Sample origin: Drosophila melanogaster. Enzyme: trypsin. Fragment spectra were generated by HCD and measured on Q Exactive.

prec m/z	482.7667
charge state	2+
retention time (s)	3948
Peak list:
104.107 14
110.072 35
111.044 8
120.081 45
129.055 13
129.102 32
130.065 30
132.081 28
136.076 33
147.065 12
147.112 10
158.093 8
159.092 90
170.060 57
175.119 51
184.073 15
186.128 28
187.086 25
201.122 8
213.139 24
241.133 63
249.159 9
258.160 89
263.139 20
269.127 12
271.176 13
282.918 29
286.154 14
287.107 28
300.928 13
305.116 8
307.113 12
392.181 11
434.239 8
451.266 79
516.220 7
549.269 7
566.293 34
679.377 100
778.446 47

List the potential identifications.
WVIDYLR (99%)

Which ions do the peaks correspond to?
Imm-Y 136.08
y1-NH3 158.09
Imm-W 159.09
y1 175.12
a2 258.16
y2-NH3 271.18
b2 286.15
IDY internal 392.18
y3-NH3 434.24
y3 451.27
y4-NH3 549.27
y4 566.29
y5 679.38
y6 778.45